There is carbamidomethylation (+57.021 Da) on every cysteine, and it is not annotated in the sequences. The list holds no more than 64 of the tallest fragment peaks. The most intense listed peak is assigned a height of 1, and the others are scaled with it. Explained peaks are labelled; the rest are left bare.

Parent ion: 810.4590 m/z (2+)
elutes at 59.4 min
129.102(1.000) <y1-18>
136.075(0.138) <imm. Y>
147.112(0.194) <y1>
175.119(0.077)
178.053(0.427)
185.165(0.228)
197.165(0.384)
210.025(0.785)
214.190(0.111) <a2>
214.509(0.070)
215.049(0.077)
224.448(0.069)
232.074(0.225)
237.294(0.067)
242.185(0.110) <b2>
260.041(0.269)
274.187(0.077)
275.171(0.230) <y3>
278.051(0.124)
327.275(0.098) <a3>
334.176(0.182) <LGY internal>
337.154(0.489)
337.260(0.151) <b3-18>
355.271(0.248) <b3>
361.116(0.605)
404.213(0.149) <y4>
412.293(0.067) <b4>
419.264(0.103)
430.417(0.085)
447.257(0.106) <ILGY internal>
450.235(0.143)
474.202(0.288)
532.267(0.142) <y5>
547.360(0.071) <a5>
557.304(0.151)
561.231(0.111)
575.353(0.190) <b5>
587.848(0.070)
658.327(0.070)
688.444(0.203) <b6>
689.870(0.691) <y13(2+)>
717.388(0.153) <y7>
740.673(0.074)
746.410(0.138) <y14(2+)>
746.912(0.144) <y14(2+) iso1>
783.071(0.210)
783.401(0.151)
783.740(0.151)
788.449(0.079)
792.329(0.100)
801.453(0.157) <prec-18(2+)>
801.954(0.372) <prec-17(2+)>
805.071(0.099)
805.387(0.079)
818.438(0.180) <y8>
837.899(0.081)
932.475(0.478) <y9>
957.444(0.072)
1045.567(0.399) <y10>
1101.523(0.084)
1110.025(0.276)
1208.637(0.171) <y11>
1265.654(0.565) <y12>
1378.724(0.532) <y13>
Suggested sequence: KILGYINTGKQEGAK, 0.99
Calculated monoisotopic mass: 1618.9043 Da
Matched intensity: 53%
Protein match: Aldehyde dehydrogenase, mitochondrial (ALDH2, P05091)
Organism: Homo sapiens
Order not fixed by the main ion series: G9-K10, G13-A14

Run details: Species listed for the study: Homo sapiens and Mus musculus. Protease: trypsin. Which instrument? Q Exactive.